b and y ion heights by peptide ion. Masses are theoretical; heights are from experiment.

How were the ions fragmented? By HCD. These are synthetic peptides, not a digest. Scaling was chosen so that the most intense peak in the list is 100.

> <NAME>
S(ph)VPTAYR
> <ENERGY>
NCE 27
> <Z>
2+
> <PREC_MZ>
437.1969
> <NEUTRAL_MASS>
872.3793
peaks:
• 175.119 [1] "y1"
• 267.074 [1] "b2"
• 304.164 [100] "y5 2+"
• 338.182 [1] "y2"
• 409.219 [6] "y3"
• 510.267 [13] "y4"
• 607.320 [55] "y5"
END

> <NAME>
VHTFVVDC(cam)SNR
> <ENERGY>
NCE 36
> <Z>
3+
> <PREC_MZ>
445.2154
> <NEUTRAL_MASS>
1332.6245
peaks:
• 175.119 [100] "y1"
• 237.135 [91] "b2"
• 289.162 [22] "y2"
• 338.182 [45] "b3"
• 376.194 [64] "y3"
• 485.251 [37] "b4"
• 536.225 [89] "y4"
• 584.319 [39] "b5"
• 651.252 [99] "y5"
• 750.320 [20] "y6"
END

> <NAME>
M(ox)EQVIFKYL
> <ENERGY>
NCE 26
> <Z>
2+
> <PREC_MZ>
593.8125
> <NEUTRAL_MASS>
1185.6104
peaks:
• 132.102 [20] "y1"
• 277.085 [63] "b2"
• 295.165 [100] "y2"
• 405.144 [71] "b3"
• 423.260 [68] "y3"
• 504.212 [86] "b4"
• 528.265 [46] "b8 2+"
• 570.329 [100] "y4"
• 617.296 [72] "b5"
• 683.413 [79] "y5"
• 764.365 [70] "b6"
• 782.481 [51] "y6"
• 892.460 [32] "b7"
• 910.540 [48] "y7"
• 1039.582 [14] "y8"
• 1055.523 [23] "b8"
END

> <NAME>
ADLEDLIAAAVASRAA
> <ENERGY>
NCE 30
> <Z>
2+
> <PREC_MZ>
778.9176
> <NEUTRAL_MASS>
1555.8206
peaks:
• 161.092 [1] "y2"
• 187.071 [2] "b2"
• 300.155 [14] "b3"
• 317.193 [6] "y3"
• 404.225 [13] "y4"
• 429.198 [8] "b4"
• 475.262 [26] "y5"
• 544.225 [17] "b5"
• 574.331 [23] "y6"
• 645.368 [33] "y7"
• 657.309 [31] "b6"
• 716.405 [48] "y8"
• 770.393 [11] "b7"
• 787.442 [100] "y9"
• 841.430 [6] "b8"
• 900.526 [46] "y10"
• 912.467 [5] "b9"
• 983.504 [3] "b10"
• 1013.610 [11] "y11"
• 1082.573 [2] "b11"
• 1128.637 [16] "y12"
• 1257.680 [6] "y13"
END

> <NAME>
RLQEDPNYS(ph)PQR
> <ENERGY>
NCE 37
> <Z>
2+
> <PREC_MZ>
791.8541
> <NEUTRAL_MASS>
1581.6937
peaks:
• 175.119 [18] "y1"
• 400.230 [26] "y3"
• 527.294 [7] "b4"
• 642.321 [100] "b5"
• 853.416 [9] "b7"
• 941.388 [3] "y7"
END

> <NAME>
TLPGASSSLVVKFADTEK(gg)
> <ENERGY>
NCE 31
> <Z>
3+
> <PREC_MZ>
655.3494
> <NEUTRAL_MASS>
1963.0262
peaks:
• 215.139 [52] "b2"
• 261.156 [100] "y1"
• 390.198 [14] "y2"
• 476.740 [3] "y7 2+"
• 491.246 [25] "y3"
• 526.275 [3] "y8 2+"
• 527.282 [2] "b6"
• 575.809 [2] "y9 2+"
• 606.273 [15] "y4"
• 632.351 [2] "y10 2+"
• 677.310 [10] "y5"
• 719.383 [4] "y12 2+"
• 762.899 [5] "y13 2+"
• 798.417 [50] "y14 2+"
• 824.378 [19] "y6"
• 826.928 [18] "y15 2+"
• 875.455 [100] "y16 2+"
• 952.473 [25] "y7"
• 1051.542 [22] "y8"
• 1150.610 [11] "y9"
• 1263.694 [3] "y10"
• 1437.758 [3] "y12"
• 1524.790 [2] "y13"
END

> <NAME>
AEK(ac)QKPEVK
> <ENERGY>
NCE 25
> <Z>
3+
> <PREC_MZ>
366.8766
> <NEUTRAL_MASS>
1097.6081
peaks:
• 147.113 [17] "y1"
• 201.087 [20] "b2"
• 236.642 [13] "y4 2+"
• 246.181 [21] "y2"
• 300.689 [4] "y5 2+"
• 364.719 [4] "y6 2+"
• 371.193 [8] "b3"
• 375.224 [3] "y3"
• 449.771 [100] "y7 2+"
• 472.277 [36] "y4"
• 499.251 [3] "b4"
• 514.293 [44] "y8 2+"
• 600.372 [9] "y5"
• 728.430 [3] "y6"
• 853.441 [1] "b7"
END